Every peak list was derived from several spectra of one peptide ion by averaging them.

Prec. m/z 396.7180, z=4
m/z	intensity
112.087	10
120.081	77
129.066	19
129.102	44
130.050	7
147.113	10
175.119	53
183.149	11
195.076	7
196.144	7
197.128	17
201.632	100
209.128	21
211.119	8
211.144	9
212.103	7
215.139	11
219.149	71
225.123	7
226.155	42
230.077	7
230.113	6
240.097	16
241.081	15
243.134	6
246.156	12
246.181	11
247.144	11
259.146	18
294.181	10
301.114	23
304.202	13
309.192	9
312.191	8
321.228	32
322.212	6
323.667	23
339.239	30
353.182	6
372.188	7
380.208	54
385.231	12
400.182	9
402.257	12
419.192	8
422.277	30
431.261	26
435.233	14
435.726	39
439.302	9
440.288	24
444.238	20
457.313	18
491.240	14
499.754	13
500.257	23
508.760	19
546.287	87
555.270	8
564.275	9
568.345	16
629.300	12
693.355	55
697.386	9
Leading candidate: KPLTQEQLEDARR
Match confidence: 0.99
Chemical formula: C66H114N22O23
Calculated monoisotopic mass: 1582.8427 Da
Cleavages seen: 10 of 12
Peak labels:
- y(3)²⁺, 201.63
- y(6)²⁺, 380.21
- y(1), 175.12
- b(2), 226.16
- y(7)-NH3²⁺, 435.73
- b(3)-H2O, 321.23
- b(3), 339.24
- b(4)-H2O, 422.28
- b(4), 440.29
- y(5)²⁺, 323.67
- y(4)-NH3, 500.26
- b(2)-NH3, 209.13
- y(7)²⁺, 444.24
- y(8)²⁺, 508.76
- y(4)²⁺, 259.15
- int LT-H2O, 197.13
- b(5), 568.35
- y(7)-H2O²⁺, 435.23
- y(8)-H2O²⁺, 499.75
- y(3), 402.26
- y(5)-NH3, 629.30
- y(3)-NH3, 385.23
- int PL-CO, 183.15
- int LT, 215.14
- int PLT-H2O, 294.18
- immonium R-NH3, 112.09
- b(6), 697.39
- y(9)-NH3²⁺, 564.28
- int PL, 211.14
- int PLT, 312.19
- int TQ-H2O, 212.10
- int LE-H2O, 225.12
- int TQ, 230.11
- b(3)-NH3, 322.21
- int LE, 243.13

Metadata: The sample material stems from Escherichia coli. These are HCD spectra.